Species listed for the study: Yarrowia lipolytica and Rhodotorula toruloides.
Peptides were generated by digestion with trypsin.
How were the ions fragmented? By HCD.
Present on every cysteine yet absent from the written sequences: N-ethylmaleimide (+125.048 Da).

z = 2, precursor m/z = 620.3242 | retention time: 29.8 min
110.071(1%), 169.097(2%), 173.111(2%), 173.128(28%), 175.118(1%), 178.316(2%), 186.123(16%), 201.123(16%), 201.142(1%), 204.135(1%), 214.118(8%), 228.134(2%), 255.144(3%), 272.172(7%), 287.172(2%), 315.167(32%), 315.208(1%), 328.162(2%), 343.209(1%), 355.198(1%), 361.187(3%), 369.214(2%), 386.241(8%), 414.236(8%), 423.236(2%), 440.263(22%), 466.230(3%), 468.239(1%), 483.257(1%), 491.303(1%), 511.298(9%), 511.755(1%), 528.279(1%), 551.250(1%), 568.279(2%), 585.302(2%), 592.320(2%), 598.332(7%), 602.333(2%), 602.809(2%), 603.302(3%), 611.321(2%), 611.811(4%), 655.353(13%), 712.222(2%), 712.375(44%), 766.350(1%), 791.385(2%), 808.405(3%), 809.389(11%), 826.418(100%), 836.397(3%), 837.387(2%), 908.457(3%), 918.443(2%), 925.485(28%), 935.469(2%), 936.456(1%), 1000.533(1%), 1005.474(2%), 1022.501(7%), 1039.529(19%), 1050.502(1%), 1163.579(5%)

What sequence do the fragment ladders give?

With m/z 620.3242 and charge 2+, the precursor has a neutral mass of 1238.634 Da.

In the y series, reading runs from the C-terminus and begins at water plus a proton (19.018):
y1 175.118: +156.100 = R
y2 272.172: +97.054 = P
y3 343.209: +71.037 = A
y4 440.263: +97.054 = P
y5 511.298: +71.035 = A
y6 598.332: +87.034 = S
y7 655.353: +57.021 = G
y8 712.375: +57.022 = G
y9 826.418: +114.043 = N
y10 925.485: +99.067 = V
y11 1039.529: +114.044 = N
Subtracting the last y ion from MH+: 200.11 = perhaps L/I + S, or T + V (order unknown)

In the b series, reading runs from the N-terminus and begins at a proton (1.007):
b2 201.123: +200.116 = perhaps L/I + S, or T + V (order unknown)
b3 315.167: +114.044 = N
b4 414.236: +99.069 = V
b5 528.279: +114.043 = N
b6 585.302: +57.023 = G

From these steps alone: [200.116]NVNGGSAPAPR.

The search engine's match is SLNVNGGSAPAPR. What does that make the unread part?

SL accounts for the 200.116 gap (calc. 200.116).
Calculated mass 1238.637 Da; observed 1238.634 Da.

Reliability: almost certain
What each peak is: 169.097 internal AP | 173.128 a2 | 175.118 y1 | 186.123 internal NV-CO | 201.123 b2 | 214.118 internal NV | 228.134 internal LN | 255.144 y2-NH3 | 272.172 y2 | 287.172 a3 | 315.167 b3 | 328.162 internal NVN | 343.209 y3 | 386.241 a4 | 414.236 b4 | 423.236 y4-NH3 | 440.263 y4 | 511.298 y5 | 511.755 y11-NH3^2 | 528.279 b5 | 568.279 b6-NH3 | 585.302 b6 | 598.332 y6 | 611.321 p-H2O^2 | 611.811 p-NH3^2 | 655.353 y7 | 712.375 y8 | 808.405 y9-H2O | 809.389 y9-NH3 | 826.418 y9 | 908.457 y10-NH3 | 925.485 y10 | 1022.501 y11-NH3 | 1039.529 y11